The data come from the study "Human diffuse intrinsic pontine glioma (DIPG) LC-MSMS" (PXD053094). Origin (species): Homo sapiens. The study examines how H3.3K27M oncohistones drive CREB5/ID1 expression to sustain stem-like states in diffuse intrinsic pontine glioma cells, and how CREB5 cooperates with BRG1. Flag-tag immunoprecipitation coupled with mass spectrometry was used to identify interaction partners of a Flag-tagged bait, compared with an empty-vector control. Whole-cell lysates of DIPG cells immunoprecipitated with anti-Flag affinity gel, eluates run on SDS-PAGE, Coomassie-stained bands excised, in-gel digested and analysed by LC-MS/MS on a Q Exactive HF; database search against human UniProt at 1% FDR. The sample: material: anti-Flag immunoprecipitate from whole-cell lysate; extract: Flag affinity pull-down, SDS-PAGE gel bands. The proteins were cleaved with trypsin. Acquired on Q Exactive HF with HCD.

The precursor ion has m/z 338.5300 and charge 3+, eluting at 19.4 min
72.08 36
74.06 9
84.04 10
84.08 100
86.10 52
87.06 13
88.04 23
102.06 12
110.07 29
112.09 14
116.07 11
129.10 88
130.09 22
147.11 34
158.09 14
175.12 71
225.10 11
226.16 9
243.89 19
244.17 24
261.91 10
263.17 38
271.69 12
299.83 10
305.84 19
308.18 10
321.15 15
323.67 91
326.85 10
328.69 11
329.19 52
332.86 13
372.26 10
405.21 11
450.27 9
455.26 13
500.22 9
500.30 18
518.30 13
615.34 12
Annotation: 147.11 y1, 74.06 y1 2+, 244.17 y2, 372.26 y3, 271.69 y5 2+, 450.27 y8 2+, 129.10 y1-H2O, 130.09 y1-NH3, 226.16 y2-H2O, 87.06 a1, 332.86 parent-NH3 3+, 84.08 immonium K-NH3, 86.10 immonium L/I, 88.04 immonium D
Top hit: NKNDGLKPK (firm, 99%)
Modifications: none
Molecular formula: C43H76N14O14
Matched intensity: 42%
Protein: Activity-dependent neuroprotector homeobox protein (ADNP, Q9H2P0)
Location: 147-155
Order not fixed by the main ion series: K2-D4, G5-L6